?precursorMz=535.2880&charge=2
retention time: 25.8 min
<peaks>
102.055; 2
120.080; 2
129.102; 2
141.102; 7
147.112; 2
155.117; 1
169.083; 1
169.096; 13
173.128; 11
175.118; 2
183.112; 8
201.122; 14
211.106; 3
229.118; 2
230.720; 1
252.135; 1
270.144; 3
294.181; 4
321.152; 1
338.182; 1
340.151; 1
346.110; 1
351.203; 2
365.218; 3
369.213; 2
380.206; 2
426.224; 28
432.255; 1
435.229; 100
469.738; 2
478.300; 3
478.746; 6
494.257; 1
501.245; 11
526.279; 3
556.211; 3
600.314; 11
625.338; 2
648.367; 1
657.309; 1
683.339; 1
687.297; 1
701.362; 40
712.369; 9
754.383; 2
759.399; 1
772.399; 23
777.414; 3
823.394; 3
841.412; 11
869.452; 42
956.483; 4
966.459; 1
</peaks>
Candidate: LSPATVYYR (99%)
PTMs: none
Error: +1.0 ppm
Cleavages seen: 8 of 8
Protein: Acetyltransferase Pat (FEAC_21050, A0A0D8FS62)
Measured neutral mass: 1068.561 Da
Order taken from the database: none
Ion assignments: int. PA-CO = 141.102; int. PA = 169.096; a2 = 173.128; y1 = 175.118; b2-H2O = 183.112; b2 = 201.122; int. PAT-H2O = 252.135; int. PAT = 270.144; y2-NH3 = 321.152; y2 = 338.182; b4-H2O = 351.203; b4 = 369.213; y7-H2O++ = 426.224; y7++ = 435.229; y8-H2O++ = 469.738; y8++ = 478.746; y3 = 501.245; parent-H2O++ = 526.279; y4 = 600.314; y5 = 701.362; y6-H2O = 754.383; y6 = 772.399; y7 = 869.452; y8 = 956.483

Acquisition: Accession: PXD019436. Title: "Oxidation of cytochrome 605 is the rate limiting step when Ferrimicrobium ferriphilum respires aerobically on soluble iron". Biological source: Ferrimicrobium acidiphilum DSM 19497. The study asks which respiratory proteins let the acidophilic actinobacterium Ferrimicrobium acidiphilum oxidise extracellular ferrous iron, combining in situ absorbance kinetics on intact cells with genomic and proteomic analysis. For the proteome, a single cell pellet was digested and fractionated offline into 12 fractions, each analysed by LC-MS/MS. Recorded for this sample: strain: DSM 19497; material: cells. The proteins were cleaved with trypsin. Setup: Orbitrap Fusion, HCD.